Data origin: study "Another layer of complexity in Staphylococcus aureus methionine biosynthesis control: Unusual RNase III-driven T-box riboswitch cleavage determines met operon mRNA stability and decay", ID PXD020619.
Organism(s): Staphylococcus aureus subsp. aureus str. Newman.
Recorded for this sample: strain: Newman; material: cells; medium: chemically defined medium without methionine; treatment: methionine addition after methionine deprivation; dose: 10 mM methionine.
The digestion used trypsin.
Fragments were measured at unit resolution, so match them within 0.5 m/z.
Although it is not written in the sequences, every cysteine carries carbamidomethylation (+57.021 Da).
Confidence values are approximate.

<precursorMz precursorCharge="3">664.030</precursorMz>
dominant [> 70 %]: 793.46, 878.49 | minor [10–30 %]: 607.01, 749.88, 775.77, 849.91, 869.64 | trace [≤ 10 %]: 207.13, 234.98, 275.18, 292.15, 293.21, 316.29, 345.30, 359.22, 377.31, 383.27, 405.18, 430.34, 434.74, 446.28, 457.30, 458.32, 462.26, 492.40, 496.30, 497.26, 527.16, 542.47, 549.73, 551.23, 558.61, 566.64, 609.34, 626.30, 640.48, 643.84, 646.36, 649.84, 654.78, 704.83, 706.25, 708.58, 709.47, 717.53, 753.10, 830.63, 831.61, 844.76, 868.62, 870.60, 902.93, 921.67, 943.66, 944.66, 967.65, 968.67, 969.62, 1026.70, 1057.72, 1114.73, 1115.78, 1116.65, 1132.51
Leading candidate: AYGISSIR[+10.0083]PNVIDYYLK[+8.0142] [99%]
Modifications: a heavy SILAC label on R8 and a heavy SILAC label on K17; Theoretical neutral mass: 1989.0690 Da; Backbone bonds with an ion: 7 of 16; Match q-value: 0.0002; Source protein: Aldo/keto reductase family protein (NWMN_1408, A0A0H3K8Q3); Precursor neutral mass: 1989.068 Da
Explained peaks: {"y15(2+)": 878.49, "y13(2+)": 793.46, "y12(2+)": 749.88, "y15-H2O(2+)": 869.64, "y14(2+)": 849.91, "y10(2+)": 649.84, "b2": 234.98, "b3": 292.15, "b4": 405.18, "a2": 207.13, "y7": 921.67, "b5": 492.40, "y9": 1132.51}